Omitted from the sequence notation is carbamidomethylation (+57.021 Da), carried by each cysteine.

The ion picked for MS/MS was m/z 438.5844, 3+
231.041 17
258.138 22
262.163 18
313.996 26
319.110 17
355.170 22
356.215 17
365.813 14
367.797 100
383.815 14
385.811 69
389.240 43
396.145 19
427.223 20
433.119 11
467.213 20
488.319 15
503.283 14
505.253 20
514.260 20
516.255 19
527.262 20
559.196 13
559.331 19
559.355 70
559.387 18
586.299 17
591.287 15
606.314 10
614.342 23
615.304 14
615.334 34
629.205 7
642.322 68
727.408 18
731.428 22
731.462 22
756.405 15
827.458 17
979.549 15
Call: ERIDAGIAVIEK
Match confidence: highly likely
Mods: none
Calculated monoisotopic mass: 1312.7351 Da
Precursor error: -2.8 ppm
Matched intensity: 21%
Backbone bonds with an ion: 4 of 11
Taxon: Caulobacter vibrioides
Precursor neutral mass: 1312.731 Da
Order not shown by the fragments: E1-D4, A5-G6, A8-V9, I10-K12
Annotation:
389.24	y3
514.26	b4
559.36	y5
642.32	b6

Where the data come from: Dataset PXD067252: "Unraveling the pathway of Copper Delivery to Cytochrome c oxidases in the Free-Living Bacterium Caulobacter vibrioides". Sample organism: Caulobacter vibrioides NA1000. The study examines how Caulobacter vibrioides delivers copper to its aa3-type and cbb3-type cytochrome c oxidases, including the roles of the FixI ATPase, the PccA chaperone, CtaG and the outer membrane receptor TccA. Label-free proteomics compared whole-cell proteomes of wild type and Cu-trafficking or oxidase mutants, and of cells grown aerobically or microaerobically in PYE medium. Recorded for this sample: strain: NA1000; material: whole cells. Digestion enzyme: trypsin. Mass spectrometer used: timsTOF Pro.